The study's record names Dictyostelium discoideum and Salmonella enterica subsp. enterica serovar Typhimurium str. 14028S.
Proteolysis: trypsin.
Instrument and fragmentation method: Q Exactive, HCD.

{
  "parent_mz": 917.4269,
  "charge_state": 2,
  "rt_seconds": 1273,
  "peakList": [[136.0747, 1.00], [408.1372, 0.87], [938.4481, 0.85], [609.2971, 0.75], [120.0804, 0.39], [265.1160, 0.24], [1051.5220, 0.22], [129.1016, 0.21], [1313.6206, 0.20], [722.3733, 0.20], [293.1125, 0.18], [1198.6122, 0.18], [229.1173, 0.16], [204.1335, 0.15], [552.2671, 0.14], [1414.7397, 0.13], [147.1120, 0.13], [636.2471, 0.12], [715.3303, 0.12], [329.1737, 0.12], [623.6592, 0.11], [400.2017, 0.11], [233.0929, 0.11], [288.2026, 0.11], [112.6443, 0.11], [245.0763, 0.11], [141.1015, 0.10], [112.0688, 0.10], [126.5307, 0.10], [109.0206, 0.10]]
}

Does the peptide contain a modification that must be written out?
No, there is none to report.

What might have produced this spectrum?
YEDLDFISEIGSGGFGK
Certainty: 99%

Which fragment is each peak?
y1 147.1120
y2 204.1335
y6 552.2671
y7 609.2971
y8 722.3733
y10 938.4481
y11 1051.5220
y12 1198.6122
y13 1313.6206
b2 293.1125
b3 408.1372
b5 636.2471
y1-H2O 129.1016
a2 265.1160
internal DL 229.1173
internal ED 245.0763
F immonium 120.0804
Y immonium 136.0747